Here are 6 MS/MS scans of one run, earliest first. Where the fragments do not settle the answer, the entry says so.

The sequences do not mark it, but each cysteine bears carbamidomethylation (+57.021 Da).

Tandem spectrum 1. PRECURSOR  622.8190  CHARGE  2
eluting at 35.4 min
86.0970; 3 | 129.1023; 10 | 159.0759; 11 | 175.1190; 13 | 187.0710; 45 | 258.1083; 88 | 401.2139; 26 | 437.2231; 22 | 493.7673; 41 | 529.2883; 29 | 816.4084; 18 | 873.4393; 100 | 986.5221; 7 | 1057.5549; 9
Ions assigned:
y1+: 175.1190
y3+: 401.2139
y7+: 816.4084
y8+: 873.4393
y8++: 437.2231
y9+: 986.5221
y9++: 493.7673
y10+: 1057.5549
y10++: 529.2883
b2+: 187.0710
b3+: 258.1083
a2+: 159.0759
imm(L/I): 86.0970
Possible peptides:
#1 GEALGGETKPER via the M+1 peak (prob. 99%)
Chemical formula: C51H86N16O20
Calculated mass: 1242.6204 Da
Measured neutral mass: 1243.623 Da (M+1 peak)
Order not shown by the fragments: G1-E2, G6-K9, P10-E11

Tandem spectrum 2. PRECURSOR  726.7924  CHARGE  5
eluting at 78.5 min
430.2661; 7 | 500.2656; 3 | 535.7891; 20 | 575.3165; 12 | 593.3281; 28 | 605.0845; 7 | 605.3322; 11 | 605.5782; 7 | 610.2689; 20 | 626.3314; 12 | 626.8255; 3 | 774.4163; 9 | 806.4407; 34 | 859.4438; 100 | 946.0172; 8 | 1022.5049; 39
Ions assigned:
y19++: 946.0172
y25+++: 806.4407
b8+: 774.4163
b10++: 500.2656
b11++: 535.7891
Possible peptides:
#1 IFGKGEAAPQAAAPAASVTPEARPAAKPAAPHANPAPK via the M+1 peak (prob. 60%)
Measured neutral mass: 3628.926 Da (M+1 peak)

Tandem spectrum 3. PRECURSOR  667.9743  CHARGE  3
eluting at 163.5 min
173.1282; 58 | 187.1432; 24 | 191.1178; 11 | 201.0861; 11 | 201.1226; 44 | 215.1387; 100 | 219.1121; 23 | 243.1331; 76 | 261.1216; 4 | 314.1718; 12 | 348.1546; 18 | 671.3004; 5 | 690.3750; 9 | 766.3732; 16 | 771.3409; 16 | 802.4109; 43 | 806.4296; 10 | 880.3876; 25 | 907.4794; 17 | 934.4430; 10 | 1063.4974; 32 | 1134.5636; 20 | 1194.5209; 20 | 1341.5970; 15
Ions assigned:
y6+: 690.3750
y8+: 934.4430
y9+: 1063.4974
y10+: 1194.5209
y11+: 1341.5970
y11++: 671.3004
y13++: 771.3409
y15++: 880.3876
b2+: 243.1331
b3+: 314.1718
a2+: 215.1387
int(AF-CO): 191.1178
int(EA): 201.0861
int(AF): 219.1121
int(EAF): 348.1546
Possible peptides:
#1 LEAFAEFMEEN[Deamidated]GEKQTK (prob. 95%)
Chemical formula: C87H132N20O32S
Calculated mass: 2000.9037 Da
Measured neutral mass: 2000.901 Da
Order not shown by the fragments: L1-E2, A5-E6, E10-N11, G12-K17

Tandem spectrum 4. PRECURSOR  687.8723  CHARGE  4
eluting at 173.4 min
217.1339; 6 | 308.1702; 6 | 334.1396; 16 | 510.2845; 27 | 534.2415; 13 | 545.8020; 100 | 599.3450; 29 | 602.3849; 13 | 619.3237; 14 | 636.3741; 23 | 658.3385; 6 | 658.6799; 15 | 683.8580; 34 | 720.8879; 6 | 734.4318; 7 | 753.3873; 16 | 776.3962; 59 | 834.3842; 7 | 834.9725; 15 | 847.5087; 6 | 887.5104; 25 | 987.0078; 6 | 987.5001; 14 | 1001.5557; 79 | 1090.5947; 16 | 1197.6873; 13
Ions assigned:
y6+: 602.3849
y9+: 887.5104
y10+: 1001.5557
y12+: 1197.6873
y12++: 599.3450
b6+: 734.4318
b7+: 847.5087
b9++: 510.2845
b10+: 1090.5947
b10++: 545.8020
b12++: 683.8580
b14++: 776.3962
int(FEG): 334.1396
Possible peptides:
#1 RLHLVDLN[Deamidated]GAFEGQPVNGEVVTAIAK (prob. 85%)
Chemical formula: C122H198N34O38
Calculated mass: 2747.4606 Da
Measured neutral mass: 2747.460 Da
Order not shown by the fragments: R1-D6, N8-G9, F11-E12, G13-Q14, P15-V16, G18-V20, V21-K26

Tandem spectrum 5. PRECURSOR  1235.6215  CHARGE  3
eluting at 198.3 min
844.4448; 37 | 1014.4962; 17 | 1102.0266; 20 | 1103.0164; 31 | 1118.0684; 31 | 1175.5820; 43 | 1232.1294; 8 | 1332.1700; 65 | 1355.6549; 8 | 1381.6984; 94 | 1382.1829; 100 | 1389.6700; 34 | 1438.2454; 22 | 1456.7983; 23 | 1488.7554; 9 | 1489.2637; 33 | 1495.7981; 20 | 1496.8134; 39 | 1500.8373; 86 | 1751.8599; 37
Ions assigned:
y8+: 844.4448
y13+: 1355.6549
y17+: 1751.8599
y22++: 1118.0684
y23++: 1175.5820
y24++: 1232.1294
y26++: 1332.1700
y27++: 1381.6984
y28++: 1438.2454
y29++: 1488.7554
Possible peptides:
#1 TLAENEATIVAELN[Deamidated]AVQGKPADIGGYYAPDAELTAK (prob. 80%)
#2 TLAENEATIVAELNAVQ[Deamidated]GKPADIGGYYAPDAELTAK (prob. 5%)
Measured neutral mass: 3703.843 Da

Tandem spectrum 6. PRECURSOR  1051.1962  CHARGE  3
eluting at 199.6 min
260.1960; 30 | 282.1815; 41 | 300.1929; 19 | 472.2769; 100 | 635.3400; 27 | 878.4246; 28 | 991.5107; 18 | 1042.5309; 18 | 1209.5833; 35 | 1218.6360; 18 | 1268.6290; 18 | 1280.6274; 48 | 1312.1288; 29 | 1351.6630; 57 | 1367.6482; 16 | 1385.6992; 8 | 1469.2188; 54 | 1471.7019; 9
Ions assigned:
y2+: 260.1960
y4+: 472.2769
y5+: 635.3400
y7+: 878.4246
y8+: 991.5107
y10+: 1209.5833
y11+: 1280.6274
y12+: 1351.6630
b3+: 300.1929
b3-H2O+: 282.1815
Possible peptides:
#1 IVSVQSGNWEIDKGNAVAASMLNEYPDLK via the M+3 peak (prob. 45%)
#2 IVSVQSGNWEIDKGN[Deamidated]AVAASMLNEYPDLK via the M+2 peak (prob. 20%)
#3 IVSVQSGN[Deamidated]WEIDKGNAVAASMLNEYPDLK via the M+2 peak (prob. 20%)
Measured neutral mass: 3150.567 Da (M+3 peak)

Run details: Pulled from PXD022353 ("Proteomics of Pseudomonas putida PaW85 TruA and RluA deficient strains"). Sample origin: Pseudomonas putida KT2440. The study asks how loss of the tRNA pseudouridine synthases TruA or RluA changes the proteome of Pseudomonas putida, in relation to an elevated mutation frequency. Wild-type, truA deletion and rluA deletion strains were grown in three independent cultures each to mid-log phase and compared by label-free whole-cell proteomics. Recorded for this sample: strain: PaW85 (KT2440 isogenic); material: whole cells; genotype: rluA deletion; medium: M9 glucose + casamino acids; time: mid-log phase. The proteins were cleaved with trypsin. Instrument | LTQ Orbitrap XL.